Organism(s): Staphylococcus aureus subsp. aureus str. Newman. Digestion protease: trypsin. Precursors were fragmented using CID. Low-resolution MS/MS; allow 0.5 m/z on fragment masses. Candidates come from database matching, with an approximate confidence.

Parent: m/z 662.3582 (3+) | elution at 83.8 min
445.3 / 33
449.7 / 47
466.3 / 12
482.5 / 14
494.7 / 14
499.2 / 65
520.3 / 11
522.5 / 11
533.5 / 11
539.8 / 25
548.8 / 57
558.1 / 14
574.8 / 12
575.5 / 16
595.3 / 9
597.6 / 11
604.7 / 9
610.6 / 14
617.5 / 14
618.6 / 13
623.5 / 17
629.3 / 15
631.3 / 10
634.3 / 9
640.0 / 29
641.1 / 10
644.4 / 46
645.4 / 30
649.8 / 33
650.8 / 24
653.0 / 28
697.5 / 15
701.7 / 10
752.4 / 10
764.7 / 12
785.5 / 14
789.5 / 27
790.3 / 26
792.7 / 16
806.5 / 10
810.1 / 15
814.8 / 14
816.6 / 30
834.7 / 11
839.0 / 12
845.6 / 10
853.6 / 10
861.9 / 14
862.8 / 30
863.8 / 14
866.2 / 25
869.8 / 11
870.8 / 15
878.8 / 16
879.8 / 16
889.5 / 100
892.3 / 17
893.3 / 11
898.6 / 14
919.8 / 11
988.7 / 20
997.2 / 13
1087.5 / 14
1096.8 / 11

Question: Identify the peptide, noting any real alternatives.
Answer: RASAATINIVVPYYGYAR
P(correct): 0.99
Could also be: none

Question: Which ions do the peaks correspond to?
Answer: 889.5 -> y7; 499.2 -> b10++; 548.8 -> b11++; 449.7 -> b9++; 445.3 -> y7++; 988.7 -> y8; 879.8 -> y16++; 629.3 -> y5; 870.8 -> b16++ or y16-H2O++; 785.5 -> b8; 898.6 -> b9; 466.3 -> y4; 1096.8 -> b11; 597.6 -> b12++

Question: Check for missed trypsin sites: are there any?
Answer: 1, C-terminal to R1.